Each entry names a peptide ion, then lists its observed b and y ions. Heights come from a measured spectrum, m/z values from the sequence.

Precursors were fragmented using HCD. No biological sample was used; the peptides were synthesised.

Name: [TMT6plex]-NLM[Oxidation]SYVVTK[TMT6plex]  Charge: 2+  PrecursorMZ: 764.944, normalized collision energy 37
344.213	100	b(1)
376.276	84	y(1)
457.297	62	b(2)
477.323	86	y(2)
576.392	64	y(3)
604.333	9	b(3)
675.460	39	y(4)
691.365	8	b(4)
838.524	37	y(5)
854.428	10	b(5)
925.556	37	y(6)
953.496	11	b(6)
1052.565	13	b(7)
1072.591	8	y(7)

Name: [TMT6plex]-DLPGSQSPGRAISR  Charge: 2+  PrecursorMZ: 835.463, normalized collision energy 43
175.119	19	y(1)
262.151	4	y(2)
345.197	100	b(1)
378.727	2	y(7)++
446.272	5	y(4)
458.281	22	b(2)
555.334	3	b(3)
606.826	11	y(12)++
612.355	3	b(4)
612.830	2	b(10)++
648.349	3	b(11)++
663.368	17	y(13)++
699.387	3	b(5)
748.407	2	b(13)++
756.448	3	y(7)
827.446	10	b(6)
914.478	6	b(7)
1068.552	2	b(9)
1115.592	2	y(11)
1212.644	4	y(12)

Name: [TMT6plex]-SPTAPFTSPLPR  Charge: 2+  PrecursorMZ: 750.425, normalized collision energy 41
175.119	24	y(1)
272.172	37	y(2)
317.202	91	b(1)
385.256	3	y(3)
414.255	2	b(2)
457.758	2	y(8)++
482.309	34	y(4)
515.303	34	b(3)
569.341	18	y(5)
586.340	100	b(4)
670.388	13	y(6)
683.393	3	b(5)
817.457	9	y(7)
830.461	17	b(6)
914.509	56	y(8)
931.509	10	b(7)
985.547	19	y(9)
1018.541	13	b(8)
1086.594	12	y(10)
1183.647	58	y(11)
1228.677	2	b(10)

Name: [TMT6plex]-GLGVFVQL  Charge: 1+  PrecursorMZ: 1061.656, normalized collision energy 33
260.160	3	y(2)
287.192	13	b(1)
359.229	1	y(3)
400.276	23	b(2)
457.297	43	b(3)
556.366	84	b(4)
703.434	100	b(5)
802.502	60	b(6)
930.561	32	b(7)

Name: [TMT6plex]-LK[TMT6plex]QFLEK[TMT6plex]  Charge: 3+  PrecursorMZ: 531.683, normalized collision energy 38
343.254	35	b(1)
350.760	46	b(2)++
376.276	67	y(1)
414.789	82	b(3)++
488.323	91	b(4)++
505.318	69	y(2)
544.865	52	b(5)++
609.387	47	b(6)++
618.402	100	y(3)
625.897	72	y(6)++
700.512	6	b(2)
765.471	35	y(4)
828.571	4	b(3)
893.529	17	y(5)
975.639	6	b(4)
1088.723	5	b(5)

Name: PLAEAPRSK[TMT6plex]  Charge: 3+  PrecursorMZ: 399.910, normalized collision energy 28
211.144	7	b(2)
282.181	2	b(3)
358.734	4	y(4)++
376.276	5	y(1)
394.253	24	y(5)++
458.774	12	y(6)++
463.308	4	y(2)
494.293	100	y(7)++
550.835	92	y(8)++

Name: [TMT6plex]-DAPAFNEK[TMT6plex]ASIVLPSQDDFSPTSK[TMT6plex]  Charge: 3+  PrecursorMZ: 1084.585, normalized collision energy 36
345.197	28	b(1)
376.276	13	y(1)
416.234	22	b(2)
463.308	13	y(2)
513.287	2	b(3)
564.355	4	y(3)
584.324	6	b(4)
661.408	61	y(4)
666.372	13	b(8)++
701.890	20	b(9)++
719.357	6	y(11)++
731.393	15	b(5)
745.406	56	b(10)++
748.440	27	y(5)
775.899	2	y(12)++
801.948	69	b(11)++
845.435	3	b(6)
851.482	100	b(12)++
895.509	24	y(6)
908.024	56	b(13)++
956.551	1	b(14)++
974.478	7	b(7)
1000.067	2	b(15)++
1010.536	18	y(7)
1064.096	1	b(16)++
1121.610	4	b(17)++
1125.562	10	y(8)
1139.638	2	y(17)++
1179.123	7	b(18)++
1204.160	1	y(18)++
1252.657	3	b(19)++
1253.621	4	y(9)
1296.173	2	b(20)++
1331.736	2	b(8)
1334.715	2	y(20)++
1340.653	7	y(10)
1402.773	3	b(9)
1418.760	3	y(22)++
1437.706	47	y(11)
1454.279	2	y(23)++
1489.805	3	b(10)
1550.790	9	y(12)
1602.889	4	b(11)
1649.858	4	y(13)
1701.958	6	b(12)
1815.042	4	b(13)
1849.974	1	y(15)

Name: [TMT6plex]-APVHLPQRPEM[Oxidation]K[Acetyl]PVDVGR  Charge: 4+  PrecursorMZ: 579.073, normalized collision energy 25
175.119	1	y(1)
301.207	1	b(1)
317.697	92	b(4)++
321.682	2	y(6)++
331.209	11	y(3)
374.239	44	b(5)++
446.236	1	y(4)
497.328	23	b(3)
522.940	14	y(13)+++
557.978	7	b(12)+++
560.635	5	y(14)+++
606.321	2	y(15)+++
623.352	1	b(14)+++
634.387	11	b(4)
642.357	7	y(6)
661.694	7	b(15)+++
735.380	2	y(12)++
747.471	5	b(5)
751.411	1	b(11)++
783.906	100	y(13)++
836.464	2	b(12)++
840.448	11	y(14)++

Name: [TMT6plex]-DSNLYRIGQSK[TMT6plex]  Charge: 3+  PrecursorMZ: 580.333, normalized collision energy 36
296.187	3	y(3)++
345.197	42	b(1)
376.276	28	y(1)
381.240	2	y(5)++
432.229	7	b(2)
463.308	49	y(2)
489.764	54	b(6)++
540.822	10	y(7)++
546.272	47	b(3)
574.817	7	b(8)++
591.366	26	y(3)
597.364	11	y(8)++
638.846	7	b(9)++
648.388	88	y(4)
654.385	13	y(9)++
659.356	84	b(4)
682.362	8	b(10)++
697.901	100	y(10)++
761.472	43	y(5)
822.419	15	b(5)

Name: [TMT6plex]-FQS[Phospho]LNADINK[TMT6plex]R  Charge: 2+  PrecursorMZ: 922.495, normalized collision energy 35
175.119	38	y(1)
377.239	74	b(1)
505.297	55	b(2)
532.377	10	y(2)
586.851	9	y(8)++
646.420	13	y(3)
759.504	100	y(4)
945.568	21	y(6)
1059.611	17	y(7)
1085.487	7	b(7)
1172.695	30	y(8)

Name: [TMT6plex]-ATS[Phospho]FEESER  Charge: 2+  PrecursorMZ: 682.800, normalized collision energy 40
175.119	100	y(1)
301.207	40	b(1)
304.162	10	y(2)
391.194	47	y(3)
402.255	16	b(2)
520.236	31	y(4)
649.279	8	y(5)
796.347	12	y(6)
845.364	2	b(5)
974.407	1	b(6)

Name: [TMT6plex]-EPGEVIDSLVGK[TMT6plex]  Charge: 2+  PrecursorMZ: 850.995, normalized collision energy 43
359.213	100	b(1)
376.276	20	y(1)
433.297	55	y(2)
456.266	5	b(2)
513.287	6	b(3)
532.366	24	y(3)
642.330	29	b(4)
645.450	8	y(4)
732.482	21	y(5)
741.398	13	b(5)
847.509	11	y(6)
854.482	4	b(6)
960.593	7	y(7)
969.509	12	b(7)
1056.541	6	b(8)
1059.661	3	y(8)
1169.625	2	b(9)
1245.725	1	y(10)
1268.694	1	b(10)
1342.778	6	y(11)